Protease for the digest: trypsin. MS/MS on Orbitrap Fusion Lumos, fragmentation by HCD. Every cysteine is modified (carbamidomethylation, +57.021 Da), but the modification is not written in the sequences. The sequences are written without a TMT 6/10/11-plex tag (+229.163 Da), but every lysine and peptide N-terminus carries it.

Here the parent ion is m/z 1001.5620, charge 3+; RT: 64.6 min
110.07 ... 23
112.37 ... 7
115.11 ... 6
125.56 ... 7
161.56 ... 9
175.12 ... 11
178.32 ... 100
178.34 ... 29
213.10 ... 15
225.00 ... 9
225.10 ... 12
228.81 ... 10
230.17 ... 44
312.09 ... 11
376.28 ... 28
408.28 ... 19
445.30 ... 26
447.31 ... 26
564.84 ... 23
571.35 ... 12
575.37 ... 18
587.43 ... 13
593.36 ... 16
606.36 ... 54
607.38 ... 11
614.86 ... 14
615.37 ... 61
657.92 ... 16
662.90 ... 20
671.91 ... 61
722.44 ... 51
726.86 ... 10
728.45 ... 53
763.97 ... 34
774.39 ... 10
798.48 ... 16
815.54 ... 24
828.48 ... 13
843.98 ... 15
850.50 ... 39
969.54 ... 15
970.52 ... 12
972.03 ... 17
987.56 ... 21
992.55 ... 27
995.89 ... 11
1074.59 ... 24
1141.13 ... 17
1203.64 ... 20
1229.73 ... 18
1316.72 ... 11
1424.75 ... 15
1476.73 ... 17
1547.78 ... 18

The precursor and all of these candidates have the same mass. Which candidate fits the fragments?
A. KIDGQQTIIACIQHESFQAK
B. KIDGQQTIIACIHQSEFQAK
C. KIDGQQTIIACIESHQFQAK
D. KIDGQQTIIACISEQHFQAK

KIDGQQTIIACIESHQFQAK, listed as C.

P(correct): 0.99
Fragment ions: 615.37 [b7(2+)], 671.91 [b8(2+)], 606.36 [b7-H2O(2+)], 728.45 [b9(2+)], 722.44 [y4], 230.17 [cleaved tag], 850.50 [y5], 763.97 [b10(2+)], 376.28 [y1], 447.31 [y2], 1074.59 [y7], 815.54 [b3], 564.84 [b6(2+)], 110.07 [imm H], 987.56 [y6], 1203.64 [y8], 662.90 [b8-H2O(2+)], 408.28 [b3(2+)], 575.37 [y3], 1547.78 [y11], 1229.73 [b7], 1141.13 [b16(2+)], 1476.73 [y10], 843.98 [b11(2+)], 587.43 [b1], 970.52 [y6-NH3], 225.10 [internal SH], 995.89 [parent-NH3(3+)], 1316.72 [y9], 774.39 [y11(2+)]